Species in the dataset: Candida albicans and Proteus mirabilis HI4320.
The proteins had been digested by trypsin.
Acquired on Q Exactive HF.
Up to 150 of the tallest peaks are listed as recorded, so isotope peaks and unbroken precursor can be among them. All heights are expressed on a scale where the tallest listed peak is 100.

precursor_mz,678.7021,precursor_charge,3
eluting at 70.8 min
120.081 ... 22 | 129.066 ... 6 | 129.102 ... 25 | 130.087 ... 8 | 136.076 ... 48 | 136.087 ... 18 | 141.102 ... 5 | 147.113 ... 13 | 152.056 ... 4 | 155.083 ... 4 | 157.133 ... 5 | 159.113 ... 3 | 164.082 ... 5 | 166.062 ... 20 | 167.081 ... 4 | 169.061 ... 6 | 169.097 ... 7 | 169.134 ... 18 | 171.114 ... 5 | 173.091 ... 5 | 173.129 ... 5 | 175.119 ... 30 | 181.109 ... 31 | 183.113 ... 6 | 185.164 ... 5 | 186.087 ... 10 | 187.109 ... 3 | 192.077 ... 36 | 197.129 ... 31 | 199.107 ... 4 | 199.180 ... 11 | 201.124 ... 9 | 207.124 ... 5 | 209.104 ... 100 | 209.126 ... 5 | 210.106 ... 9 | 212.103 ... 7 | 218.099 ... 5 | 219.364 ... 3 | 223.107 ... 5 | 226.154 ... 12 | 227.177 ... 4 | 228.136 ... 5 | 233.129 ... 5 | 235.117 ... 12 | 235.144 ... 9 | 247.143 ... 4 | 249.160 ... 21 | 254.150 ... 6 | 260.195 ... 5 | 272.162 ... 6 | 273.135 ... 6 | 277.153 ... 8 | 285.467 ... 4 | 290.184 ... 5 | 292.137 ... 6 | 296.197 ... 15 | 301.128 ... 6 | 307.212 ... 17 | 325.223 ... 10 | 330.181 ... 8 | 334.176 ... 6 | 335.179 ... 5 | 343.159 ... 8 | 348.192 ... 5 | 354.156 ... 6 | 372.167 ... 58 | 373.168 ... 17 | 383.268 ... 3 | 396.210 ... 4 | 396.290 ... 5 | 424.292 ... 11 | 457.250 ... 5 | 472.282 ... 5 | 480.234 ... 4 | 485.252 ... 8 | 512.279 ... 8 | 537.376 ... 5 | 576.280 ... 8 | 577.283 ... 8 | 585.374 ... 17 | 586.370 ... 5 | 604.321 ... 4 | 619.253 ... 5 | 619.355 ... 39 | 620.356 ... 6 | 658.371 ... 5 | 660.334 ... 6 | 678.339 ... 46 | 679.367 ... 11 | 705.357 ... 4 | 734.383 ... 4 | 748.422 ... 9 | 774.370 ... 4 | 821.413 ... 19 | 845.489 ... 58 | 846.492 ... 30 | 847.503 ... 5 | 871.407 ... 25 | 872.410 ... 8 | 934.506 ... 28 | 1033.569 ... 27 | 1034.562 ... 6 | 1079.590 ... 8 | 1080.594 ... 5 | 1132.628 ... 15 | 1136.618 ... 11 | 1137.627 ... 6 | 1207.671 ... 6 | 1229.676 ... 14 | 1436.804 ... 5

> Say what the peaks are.
175.119 y_1 +R
585.374 y_5
845.489 y_7 +PY
1079.590 y_9 +PH
1136.618 y_10 +G
1207.671 y_11 +A
209.104 b_2 +AH
372.167 b_3 +Y
485.252 b_4 +L
354.156 b_3-18
181.109 a_2
254.150 int(LGT-18)
272.162 int(LGT)
136.076 imm(Y)
210.106 b_2 iso1
373.168 b_3 iso1
846.492 y_7 iso1
1080.594 y_9 iso1
1137.627 y_10 iso1

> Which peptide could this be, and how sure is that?
AHYLLGTAAGPHPYPTIVR
Probability: 0.99
Likely interfering peptide: KPVVISDFPSIR (2+), giving b_2 226.154, b_3 325.223, b_4 424.292, b_5 537.376, y_5 619.355, y_6 734.383, y_7 821.413, y_8 934.506, y_9 1033.569